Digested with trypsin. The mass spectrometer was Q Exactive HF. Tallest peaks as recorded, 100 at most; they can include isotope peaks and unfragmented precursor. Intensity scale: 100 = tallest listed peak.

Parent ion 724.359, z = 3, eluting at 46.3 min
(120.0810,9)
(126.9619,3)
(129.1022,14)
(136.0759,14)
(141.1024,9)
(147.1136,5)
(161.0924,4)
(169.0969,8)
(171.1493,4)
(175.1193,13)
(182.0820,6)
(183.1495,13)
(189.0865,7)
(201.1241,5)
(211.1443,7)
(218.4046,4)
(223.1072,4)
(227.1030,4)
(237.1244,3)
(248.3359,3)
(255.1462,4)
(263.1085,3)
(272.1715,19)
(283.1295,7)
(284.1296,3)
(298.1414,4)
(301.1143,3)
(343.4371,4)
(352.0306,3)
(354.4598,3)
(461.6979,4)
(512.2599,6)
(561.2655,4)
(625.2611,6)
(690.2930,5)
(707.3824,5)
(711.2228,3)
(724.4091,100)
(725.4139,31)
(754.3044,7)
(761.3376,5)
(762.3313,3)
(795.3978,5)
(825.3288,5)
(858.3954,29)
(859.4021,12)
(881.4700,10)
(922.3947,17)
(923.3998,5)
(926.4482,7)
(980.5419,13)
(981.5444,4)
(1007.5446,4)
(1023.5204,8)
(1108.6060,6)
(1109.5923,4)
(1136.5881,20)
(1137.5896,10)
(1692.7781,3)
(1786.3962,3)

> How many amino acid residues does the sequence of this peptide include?
Its length is 19 residues.

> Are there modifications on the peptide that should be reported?
Yes, namely oxidation on M17.

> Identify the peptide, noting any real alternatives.
LPPSREDLVEIPAESSM[+15.9949]ER (0.99)

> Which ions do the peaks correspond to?
y8-CH4SO (858.3954), b10 (1136.5881), y8 (922.3947), y1 (175.1193), a2 (183.1495), y8-CH4SO isotope (859.4021), b10 isotope (1137.5896), b2 (211.1443), y6 (754.3044), y5 (625.2611), a10 (1108.6060), y7 (825.3288), b7 (795.3978), y7-CH4SO (761.3376), y8 isotope (923.3998), b9 (1007.5446), int PAE (298.1414), y5-CH4SO (561.2655), y8(2+) (461.6979)

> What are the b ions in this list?
b2, b7, b9 and b10.

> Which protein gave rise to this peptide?
Uncharacterized protein (AFUA_4G13760, A4D9M2, Aspergillus fumigatus), residues 76 to 94.

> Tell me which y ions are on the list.
y1, y5, y6, y7 and y8.

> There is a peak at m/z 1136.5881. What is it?
The ion b10 gives the peak at m/z 1136.5881; it corresponds to the first 10 residues (LPPSREDLVE), charge 1+.